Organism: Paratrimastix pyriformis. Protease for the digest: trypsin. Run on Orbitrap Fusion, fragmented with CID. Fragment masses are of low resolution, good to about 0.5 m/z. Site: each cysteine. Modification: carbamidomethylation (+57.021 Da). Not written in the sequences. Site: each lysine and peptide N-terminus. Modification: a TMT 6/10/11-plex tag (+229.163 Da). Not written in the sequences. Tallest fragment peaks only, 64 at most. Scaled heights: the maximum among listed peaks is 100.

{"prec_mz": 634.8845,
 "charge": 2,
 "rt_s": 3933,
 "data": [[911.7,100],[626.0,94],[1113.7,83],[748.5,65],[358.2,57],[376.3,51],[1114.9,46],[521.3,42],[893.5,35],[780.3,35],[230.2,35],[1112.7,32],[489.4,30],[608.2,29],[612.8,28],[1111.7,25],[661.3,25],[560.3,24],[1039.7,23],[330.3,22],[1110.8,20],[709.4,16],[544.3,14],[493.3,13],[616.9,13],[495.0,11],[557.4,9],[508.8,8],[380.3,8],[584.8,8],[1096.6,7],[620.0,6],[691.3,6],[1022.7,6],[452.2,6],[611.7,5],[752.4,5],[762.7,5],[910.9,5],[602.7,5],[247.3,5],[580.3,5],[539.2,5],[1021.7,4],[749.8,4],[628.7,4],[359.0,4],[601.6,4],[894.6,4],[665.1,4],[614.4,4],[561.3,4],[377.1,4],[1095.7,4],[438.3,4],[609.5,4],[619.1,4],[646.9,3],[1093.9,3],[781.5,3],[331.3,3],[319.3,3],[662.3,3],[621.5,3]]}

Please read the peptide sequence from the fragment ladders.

With a charge of 2+, the precursor at m/z 634.8845 amounts to 1267.754 Da as a neutral molecule.

The y series goes from the C-terminus, and its starting value is water plus a proton (19.018):
y1 376.3: +357.3 = K(+229.16)
y2 489.4: +113.1 = L/I
y3 560.3: +70.9 = A
y4 661.3: +101.0 = T
y5 748.5: +87.2 = S
y6 911.7: +163.2 = Y
From the end of the y ladder to the whole peptide (MH+): 357.1 = Q with the terminal +229.16

Reading from the N-terminal end, the b series starts at a proton (1.007):
b1 358.2: +357.2 = Q with the terminal +229.16
b2 521.3: +163.1 = Y
b3 608.2: +86.9 = S
b4 709.4: +101.2 = T
b5 780.3: +70.9 = A
b6 893.5: +113.2 = L/I
From the last b ion up to MH+ less water: 357.3 = K(+229.16)

It matches QYSTALK, which is 1267.754 Da by calculation. The mass differences alone cannot distinguish L from I.

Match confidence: 99%
Fragment assignments: 376.3 (y1), 489.4 (y2), 560.3 (y3), 661.3 (y4), 748.5 (y5), 911.7 (y6), 358.2 (b1), 521.3 (b2), 608.2 (b3), 709.4 (b4), 780.3 (b5), 893.5 (b6), 691.3 (b4-H2O), 330.3 (a1), 493.3 (a2), 580.3 (a3), 752.4 (a5), 626.0 (parent-H2O 2+), 359.0 (b1 iso1), 377.1 (y1 iso1), 561.3 (y3 iso1), 662.3 (y4 iso1), 781.5 (b5 iso1)